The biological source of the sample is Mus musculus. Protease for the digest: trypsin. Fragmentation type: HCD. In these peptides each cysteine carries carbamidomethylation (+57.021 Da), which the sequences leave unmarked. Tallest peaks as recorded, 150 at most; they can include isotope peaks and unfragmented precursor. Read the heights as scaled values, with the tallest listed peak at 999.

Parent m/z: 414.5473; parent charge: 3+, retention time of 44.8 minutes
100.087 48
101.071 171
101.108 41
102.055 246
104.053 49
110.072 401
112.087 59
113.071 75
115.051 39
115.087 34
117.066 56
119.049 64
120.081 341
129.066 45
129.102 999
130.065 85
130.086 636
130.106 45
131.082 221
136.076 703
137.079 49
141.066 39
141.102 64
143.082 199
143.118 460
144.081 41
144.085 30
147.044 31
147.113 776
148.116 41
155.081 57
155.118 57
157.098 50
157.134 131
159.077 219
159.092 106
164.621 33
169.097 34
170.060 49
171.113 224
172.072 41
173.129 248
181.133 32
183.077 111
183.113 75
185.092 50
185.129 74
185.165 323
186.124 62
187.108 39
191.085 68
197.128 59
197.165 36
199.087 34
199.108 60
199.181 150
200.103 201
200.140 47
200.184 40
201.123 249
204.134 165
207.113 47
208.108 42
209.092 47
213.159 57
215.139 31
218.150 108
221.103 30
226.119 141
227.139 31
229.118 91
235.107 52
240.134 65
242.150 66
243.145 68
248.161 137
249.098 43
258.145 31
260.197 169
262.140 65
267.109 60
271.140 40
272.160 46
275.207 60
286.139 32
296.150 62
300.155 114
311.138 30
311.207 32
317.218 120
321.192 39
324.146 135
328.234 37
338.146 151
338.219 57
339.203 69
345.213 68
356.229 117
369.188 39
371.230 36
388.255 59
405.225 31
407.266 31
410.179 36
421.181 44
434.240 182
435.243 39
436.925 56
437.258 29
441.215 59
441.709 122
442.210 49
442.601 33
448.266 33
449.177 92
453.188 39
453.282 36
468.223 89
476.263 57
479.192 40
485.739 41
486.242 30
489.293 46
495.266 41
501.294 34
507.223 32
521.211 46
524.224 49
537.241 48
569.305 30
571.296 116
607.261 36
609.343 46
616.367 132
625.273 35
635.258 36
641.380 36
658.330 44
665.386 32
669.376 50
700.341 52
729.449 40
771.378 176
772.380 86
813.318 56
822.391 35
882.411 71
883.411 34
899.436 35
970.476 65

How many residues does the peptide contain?
A total of 11 residues.

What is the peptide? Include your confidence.
TGLAQAEHWTK
Probability correct: 0.99
Close rivals: none

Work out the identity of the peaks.
147.113 -> y1+, 248.161 -> y2+, 434.240 -> y3+, 571.296 -> y4+, 700.341 -> y5+, 771.378 -> y6+, 899.436 -> y7+, 970.476 -> y8+, 485.739 -> y8++, 159.077 -> b2+, 272.160 -> b3+, 129.102 -> y1-H2O+, 130.086 -> y1-NH3+, 882.411 -> y7-NH3+, 441.215 -> y7-H2O++, 441.709 -> y7-NH3++, 141.066 -> b2-H2O+, 131.082 -> a2+, 242.150 -> int(GLA), 271.140 -> int(AQA), 338.146 -> int(AEH), 453.188 -> int(EHW), 524.224 -> int(AEHW), 101.071 -> immonium Q, 101.108 -> immonium K, 102.055 -> immonium E, 110.072 -> immonium H, 159.092 -> immonium W, 130.106 -> y1-H2O+ 13C, 148.116 -> y1+ 13C, 435.243 -> y3+ 13C, 442.210 -> y7-NH3++ 13C, 486.242 -> y8++ 13C, 772.380 -> y6+ 13C, 883.411 -> y7-NH3+ 13C

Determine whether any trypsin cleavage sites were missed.
No missed sites.

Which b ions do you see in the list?
b2 and b3.

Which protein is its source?
Pleckstrin homology domain-containing family A member 7 (Plekha7, Q3UIL6), residues 427 to 437.